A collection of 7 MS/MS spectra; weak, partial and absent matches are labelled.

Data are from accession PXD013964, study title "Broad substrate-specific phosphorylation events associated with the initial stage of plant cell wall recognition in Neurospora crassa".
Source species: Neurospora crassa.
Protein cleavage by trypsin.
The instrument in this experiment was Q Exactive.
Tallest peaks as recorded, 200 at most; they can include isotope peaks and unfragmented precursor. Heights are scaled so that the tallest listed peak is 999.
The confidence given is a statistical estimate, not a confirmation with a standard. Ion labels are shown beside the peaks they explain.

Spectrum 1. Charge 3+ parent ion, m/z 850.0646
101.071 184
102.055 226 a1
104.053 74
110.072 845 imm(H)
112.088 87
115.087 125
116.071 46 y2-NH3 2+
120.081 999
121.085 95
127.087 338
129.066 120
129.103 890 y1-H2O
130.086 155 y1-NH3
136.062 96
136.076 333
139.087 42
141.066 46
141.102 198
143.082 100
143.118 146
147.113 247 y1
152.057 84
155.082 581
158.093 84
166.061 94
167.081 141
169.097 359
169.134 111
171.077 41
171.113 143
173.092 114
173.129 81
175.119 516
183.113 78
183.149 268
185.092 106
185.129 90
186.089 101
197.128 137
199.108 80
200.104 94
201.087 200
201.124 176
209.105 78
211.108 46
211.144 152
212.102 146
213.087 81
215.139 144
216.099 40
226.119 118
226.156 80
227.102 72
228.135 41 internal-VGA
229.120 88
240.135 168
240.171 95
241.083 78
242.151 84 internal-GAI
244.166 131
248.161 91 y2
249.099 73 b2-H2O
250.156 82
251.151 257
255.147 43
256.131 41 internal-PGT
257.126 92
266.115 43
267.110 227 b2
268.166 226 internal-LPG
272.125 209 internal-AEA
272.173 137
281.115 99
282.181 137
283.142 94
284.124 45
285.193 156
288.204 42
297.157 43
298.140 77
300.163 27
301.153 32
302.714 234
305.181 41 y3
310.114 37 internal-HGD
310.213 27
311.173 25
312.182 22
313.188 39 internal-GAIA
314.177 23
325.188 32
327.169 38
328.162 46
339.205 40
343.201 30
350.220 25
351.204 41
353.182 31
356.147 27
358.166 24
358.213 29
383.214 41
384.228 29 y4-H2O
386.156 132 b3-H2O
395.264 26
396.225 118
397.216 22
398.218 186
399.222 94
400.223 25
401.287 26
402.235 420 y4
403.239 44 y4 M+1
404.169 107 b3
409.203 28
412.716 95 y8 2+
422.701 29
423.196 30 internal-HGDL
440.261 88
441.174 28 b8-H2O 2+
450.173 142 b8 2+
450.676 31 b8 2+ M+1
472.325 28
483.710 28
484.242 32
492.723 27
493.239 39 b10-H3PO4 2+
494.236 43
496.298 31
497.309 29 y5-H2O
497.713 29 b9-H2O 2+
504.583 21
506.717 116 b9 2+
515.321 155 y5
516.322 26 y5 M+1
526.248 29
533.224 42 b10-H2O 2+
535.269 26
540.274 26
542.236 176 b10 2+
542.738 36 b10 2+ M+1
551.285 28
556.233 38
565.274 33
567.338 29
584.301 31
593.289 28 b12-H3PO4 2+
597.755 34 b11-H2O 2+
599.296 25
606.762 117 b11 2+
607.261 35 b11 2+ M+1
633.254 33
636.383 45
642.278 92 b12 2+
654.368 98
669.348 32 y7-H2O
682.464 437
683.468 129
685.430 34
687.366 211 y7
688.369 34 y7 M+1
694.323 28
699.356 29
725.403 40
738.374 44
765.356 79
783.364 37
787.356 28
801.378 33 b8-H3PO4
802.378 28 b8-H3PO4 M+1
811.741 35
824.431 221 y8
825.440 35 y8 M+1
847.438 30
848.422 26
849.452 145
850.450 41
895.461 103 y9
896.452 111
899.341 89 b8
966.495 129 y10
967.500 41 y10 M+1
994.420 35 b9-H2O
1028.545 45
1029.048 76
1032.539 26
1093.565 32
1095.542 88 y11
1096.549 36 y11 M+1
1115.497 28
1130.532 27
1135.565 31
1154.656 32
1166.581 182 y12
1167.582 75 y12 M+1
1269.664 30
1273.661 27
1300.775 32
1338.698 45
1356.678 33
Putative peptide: EHHS[+79.9663]TVGAIAEAVAEAAHGDLPGTK
Reliability: tentative, 60%
Next best: EHHST[+79.9663]VGAIAEAVAEAAHGDLPGTK, tentative, 40%
The site of the modification is ambiguous.

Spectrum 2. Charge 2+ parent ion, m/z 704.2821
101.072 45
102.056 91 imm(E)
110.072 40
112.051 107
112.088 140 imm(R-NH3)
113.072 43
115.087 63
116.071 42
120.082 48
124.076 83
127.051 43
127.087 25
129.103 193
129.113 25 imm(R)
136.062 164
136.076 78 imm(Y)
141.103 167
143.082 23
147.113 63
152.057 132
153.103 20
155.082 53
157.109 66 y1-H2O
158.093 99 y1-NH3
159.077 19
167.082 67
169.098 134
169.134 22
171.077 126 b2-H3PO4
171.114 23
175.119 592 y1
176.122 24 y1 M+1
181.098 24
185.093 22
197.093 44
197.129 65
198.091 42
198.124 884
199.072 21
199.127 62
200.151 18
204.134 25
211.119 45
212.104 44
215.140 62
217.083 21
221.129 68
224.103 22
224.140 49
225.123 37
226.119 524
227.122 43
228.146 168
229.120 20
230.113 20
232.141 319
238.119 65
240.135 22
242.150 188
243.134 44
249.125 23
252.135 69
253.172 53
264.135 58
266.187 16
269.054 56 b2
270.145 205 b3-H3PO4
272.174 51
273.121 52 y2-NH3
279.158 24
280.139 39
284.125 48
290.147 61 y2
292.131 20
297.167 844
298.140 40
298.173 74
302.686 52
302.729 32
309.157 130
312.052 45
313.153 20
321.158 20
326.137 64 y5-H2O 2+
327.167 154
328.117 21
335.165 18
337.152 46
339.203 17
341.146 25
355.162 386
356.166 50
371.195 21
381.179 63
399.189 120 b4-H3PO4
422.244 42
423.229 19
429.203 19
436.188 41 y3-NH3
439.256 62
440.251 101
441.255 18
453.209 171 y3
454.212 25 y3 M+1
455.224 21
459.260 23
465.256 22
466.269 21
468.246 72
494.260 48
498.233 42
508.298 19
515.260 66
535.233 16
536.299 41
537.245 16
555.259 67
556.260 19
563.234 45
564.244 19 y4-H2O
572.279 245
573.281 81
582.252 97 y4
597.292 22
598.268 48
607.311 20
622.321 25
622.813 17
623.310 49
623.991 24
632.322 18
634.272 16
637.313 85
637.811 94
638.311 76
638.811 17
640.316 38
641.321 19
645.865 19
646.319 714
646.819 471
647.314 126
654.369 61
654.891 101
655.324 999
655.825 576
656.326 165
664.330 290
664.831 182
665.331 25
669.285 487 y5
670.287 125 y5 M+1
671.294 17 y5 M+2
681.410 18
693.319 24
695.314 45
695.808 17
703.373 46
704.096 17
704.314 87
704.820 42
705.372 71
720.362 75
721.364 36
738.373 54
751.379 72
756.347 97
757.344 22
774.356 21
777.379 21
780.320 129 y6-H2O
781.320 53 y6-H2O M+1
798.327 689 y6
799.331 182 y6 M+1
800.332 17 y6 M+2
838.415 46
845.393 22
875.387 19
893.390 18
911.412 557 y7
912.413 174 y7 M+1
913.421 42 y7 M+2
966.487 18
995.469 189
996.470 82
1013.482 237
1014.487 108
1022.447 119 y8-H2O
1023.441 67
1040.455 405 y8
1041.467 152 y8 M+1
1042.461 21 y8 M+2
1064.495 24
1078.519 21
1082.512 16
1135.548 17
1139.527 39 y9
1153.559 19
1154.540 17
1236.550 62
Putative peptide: TS[+79.9663]VEIESEYDR
Reliability: fair, 80%
Next best: T[+79.9663]SVEIESEYDR, speculative, 10%
The site of the modification is ambiguous.

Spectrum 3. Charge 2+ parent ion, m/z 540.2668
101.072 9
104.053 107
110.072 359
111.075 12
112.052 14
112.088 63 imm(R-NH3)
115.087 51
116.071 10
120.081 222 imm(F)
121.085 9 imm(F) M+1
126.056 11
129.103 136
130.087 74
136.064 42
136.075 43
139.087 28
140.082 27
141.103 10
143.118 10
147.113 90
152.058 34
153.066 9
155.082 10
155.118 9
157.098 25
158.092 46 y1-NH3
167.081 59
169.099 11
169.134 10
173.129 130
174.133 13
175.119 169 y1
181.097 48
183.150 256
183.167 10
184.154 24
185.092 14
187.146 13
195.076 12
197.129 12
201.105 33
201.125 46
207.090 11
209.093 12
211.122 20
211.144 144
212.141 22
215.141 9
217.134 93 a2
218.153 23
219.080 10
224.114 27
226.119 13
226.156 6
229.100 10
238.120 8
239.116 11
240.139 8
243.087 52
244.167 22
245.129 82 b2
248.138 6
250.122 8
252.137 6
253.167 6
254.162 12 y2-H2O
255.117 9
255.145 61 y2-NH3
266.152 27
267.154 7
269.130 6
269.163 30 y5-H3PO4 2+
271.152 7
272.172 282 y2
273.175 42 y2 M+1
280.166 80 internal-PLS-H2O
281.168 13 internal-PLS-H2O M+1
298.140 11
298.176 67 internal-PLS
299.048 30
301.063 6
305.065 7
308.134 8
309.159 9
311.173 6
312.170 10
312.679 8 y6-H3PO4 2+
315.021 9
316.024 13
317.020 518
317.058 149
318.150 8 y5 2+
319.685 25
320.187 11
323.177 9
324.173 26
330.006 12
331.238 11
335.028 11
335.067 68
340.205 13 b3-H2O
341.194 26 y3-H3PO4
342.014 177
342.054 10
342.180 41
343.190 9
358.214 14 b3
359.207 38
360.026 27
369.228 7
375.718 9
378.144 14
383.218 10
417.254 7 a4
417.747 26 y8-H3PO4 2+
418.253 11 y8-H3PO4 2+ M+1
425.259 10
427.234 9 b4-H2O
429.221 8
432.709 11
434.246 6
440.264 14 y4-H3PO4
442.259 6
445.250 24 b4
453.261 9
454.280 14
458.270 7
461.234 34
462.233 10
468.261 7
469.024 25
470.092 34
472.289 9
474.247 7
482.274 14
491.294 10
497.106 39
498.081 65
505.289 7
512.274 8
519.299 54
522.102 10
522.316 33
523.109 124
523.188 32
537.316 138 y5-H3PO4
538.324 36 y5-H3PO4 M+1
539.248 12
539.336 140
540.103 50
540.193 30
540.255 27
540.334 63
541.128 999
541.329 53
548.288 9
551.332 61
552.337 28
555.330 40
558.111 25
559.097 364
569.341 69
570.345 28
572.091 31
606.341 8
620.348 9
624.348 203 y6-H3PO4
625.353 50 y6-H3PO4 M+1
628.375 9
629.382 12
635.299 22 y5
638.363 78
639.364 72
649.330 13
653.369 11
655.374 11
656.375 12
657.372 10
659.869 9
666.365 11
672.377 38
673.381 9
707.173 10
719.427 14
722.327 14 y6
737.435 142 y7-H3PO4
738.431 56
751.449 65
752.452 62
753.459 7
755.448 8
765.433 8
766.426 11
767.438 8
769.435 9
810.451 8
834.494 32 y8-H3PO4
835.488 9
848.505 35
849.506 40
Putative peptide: FPLSPVS[+79.9663]PR
Reliability: fair, 70%
Next best: FPLS[+79.9663]PVSPR, speculative, 30%
The site of the modification is ambiguous.

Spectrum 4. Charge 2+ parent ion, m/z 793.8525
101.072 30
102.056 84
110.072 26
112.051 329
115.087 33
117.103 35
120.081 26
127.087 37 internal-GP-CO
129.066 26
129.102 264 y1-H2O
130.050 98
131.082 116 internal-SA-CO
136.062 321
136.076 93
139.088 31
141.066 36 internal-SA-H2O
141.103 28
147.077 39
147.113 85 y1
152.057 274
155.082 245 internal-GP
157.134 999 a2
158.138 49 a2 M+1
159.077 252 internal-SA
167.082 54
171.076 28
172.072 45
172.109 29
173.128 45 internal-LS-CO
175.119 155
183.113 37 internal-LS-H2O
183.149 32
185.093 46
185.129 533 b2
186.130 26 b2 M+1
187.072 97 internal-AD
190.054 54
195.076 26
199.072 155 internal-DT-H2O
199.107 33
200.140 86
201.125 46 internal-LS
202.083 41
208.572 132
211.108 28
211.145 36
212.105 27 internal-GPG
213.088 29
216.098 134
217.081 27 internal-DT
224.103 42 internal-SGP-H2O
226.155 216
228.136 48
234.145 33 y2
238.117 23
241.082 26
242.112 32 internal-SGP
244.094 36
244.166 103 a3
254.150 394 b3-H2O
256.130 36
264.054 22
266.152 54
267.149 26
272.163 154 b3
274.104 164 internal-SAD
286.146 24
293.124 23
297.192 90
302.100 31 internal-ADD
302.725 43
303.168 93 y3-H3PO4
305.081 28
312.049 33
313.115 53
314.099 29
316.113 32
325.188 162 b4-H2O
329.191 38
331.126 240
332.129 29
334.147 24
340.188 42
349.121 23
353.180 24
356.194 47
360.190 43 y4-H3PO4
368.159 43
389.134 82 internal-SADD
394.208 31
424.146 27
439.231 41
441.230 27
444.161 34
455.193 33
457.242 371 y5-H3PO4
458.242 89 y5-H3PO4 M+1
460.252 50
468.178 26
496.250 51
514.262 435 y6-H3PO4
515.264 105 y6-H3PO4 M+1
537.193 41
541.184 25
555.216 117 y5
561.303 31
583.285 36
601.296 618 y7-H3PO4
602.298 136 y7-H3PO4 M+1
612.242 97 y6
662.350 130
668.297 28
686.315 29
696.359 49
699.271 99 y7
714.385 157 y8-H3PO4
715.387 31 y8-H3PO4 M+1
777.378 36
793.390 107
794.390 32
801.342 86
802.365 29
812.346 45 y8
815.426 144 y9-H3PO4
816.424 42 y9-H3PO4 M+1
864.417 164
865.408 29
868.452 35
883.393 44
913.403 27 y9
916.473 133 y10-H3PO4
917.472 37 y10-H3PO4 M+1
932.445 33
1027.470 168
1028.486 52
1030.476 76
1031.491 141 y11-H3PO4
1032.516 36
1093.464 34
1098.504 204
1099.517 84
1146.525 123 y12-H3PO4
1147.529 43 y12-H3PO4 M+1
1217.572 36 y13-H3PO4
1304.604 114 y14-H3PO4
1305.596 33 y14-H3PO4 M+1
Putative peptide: ALSADDTTLSGPGS[+79.9663]SK
Reliability: fair, 80%
Next best: ALSADDTTLSGPGSS[+79.9663]K, speculative, 15%
The site of the modification is ambiguous.

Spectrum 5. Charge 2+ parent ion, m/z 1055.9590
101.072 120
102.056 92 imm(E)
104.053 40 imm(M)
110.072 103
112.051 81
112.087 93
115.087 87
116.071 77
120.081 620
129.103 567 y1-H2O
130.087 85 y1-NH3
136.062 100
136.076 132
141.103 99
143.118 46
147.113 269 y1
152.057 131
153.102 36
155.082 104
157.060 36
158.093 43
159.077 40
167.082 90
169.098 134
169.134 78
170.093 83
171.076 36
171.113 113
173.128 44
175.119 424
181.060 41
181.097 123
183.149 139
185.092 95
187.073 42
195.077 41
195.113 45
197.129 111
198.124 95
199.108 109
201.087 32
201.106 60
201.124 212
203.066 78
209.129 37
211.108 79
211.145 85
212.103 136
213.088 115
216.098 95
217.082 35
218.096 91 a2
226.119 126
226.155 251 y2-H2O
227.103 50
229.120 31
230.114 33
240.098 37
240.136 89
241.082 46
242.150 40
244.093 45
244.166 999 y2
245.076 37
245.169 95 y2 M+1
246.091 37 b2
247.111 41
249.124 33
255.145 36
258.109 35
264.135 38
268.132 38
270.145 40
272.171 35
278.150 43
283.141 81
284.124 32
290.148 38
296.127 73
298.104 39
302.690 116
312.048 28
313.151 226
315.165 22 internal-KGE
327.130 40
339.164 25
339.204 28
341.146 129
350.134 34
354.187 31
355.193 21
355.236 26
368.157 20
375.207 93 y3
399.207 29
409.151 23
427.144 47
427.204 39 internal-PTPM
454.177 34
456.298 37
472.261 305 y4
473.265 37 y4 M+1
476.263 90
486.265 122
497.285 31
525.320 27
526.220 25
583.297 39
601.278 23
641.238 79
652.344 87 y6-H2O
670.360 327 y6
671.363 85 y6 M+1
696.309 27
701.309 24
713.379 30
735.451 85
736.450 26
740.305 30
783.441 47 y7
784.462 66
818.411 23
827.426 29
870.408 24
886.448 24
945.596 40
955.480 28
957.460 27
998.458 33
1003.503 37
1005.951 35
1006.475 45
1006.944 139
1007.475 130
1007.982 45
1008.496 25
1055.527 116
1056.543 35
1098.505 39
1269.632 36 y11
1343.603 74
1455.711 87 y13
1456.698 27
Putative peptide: NMDS[+79.9663]KGEEEDLLPTPMPK
Reliability: firm, 99%

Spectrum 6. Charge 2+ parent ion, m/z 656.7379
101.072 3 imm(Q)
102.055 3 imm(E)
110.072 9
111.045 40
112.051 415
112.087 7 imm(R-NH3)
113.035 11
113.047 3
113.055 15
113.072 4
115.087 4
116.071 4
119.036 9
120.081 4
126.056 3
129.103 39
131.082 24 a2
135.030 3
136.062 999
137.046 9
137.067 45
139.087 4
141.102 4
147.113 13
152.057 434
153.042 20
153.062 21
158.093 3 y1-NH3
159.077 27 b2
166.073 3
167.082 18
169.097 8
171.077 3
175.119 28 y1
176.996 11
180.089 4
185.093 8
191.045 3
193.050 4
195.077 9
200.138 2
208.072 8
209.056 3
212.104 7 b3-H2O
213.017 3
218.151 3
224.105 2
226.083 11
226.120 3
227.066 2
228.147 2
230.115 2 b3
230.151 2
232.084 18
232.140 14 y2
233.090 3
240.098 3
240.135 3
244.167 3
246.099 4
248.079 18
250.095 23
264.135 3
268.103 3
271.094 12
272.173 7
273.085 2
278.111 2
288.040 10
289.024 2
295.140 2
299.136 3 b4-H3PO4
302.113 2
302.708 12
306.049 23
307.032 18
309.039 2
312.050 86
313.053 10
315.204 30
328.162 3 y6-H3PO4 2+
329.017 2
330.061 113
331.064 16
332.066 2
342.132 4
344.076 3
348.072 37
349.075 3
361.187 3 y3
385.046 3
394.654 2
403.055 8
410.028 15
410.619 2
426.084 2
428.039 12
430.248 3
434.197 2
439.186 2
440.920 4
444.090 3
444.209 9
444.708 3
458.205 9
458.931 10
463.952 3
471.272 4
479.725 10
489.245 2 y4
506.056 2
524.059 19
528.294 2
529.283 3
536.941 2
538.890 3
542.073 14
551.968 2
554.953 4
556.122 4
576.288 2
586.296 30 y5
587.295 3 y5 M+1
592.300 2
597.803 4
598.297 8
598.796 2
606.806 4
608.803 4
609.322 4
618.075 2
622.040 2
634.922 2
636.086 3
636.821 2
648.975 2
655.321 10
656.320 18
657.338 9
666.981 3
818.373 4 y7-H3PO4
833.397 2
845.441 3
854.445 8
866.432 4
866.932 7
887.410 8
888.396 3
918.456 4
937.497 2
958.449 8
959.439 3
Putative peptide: SAAS[+79.9663]YS[+79.9663]PQEGR
Reliability: tentative, 55%
Next best: S[+79.9663]AASYS[+79.9663]PQEGR, speculative, 15%; SAASY[+79.9663]S[+79.9663]PQEGR, speculative, 15%; other, speculative, 15%
The site of the modification is ambiguous.

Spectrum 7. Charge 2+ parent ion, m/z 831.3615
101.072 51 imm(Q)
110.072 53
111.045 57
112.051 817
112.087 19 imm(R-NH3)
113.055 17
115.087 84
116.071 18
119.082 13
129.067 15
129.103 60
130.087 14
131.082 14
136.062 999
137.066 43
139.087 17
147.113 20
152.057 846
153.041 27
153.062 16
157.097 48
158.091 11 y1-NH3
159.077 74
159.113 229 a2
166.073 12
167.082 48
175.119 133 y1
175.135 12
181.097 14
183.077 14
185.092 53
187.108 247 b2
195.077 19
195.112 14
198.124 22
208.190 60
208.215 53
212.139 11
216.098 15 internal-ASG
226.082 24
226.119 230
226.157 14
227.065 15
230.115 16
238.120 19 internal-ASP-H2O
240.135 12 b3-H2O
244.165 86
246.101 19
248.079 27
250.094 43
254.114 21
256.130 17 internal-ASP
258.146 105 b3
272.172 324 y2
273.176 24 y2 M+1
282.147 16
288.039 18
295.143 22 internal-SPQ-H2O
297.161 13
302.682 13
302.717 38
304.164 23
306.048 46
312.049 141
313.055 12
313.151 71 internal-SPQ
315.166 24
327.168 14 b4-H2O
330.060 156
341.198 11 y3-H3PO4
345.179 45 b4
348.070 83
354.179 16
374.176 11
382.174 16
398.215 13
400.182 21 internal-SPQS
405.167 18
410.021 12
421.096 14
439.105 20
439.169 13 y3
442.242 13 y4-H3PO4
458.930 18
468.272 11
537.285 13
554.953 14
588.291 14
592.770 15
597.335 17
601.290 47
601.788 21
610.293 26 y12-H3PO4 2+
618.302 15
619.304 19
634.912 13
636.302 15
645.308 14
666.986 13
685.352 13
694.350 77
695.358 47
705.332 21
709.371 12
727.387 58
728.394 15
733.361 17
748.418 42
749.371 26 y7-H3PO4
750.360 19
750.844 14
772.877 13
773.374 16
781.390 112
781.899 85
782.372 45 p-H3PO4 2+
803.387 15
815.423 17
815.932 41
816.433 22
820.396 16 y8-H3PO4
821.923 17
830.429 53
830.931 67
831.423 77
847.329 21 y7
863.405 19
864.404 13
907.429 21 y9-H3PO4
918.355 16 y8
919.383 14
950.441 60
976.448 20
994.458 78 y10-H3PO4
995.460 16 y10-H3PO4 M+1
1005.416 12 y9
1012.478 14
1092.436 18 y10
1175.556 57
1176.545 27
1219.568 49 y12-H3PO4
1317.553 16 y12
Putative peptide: SVASPQSSASGYTS[+79.9663]PR
Reliability: fair, 80%
Next best: SVASPQSSAS[+79.9663]GYTSPR, speculative, 10%; SVASPQSSASGYT[+79.9663]SPR, speculative, 5%
The site of the modification is ambiguous.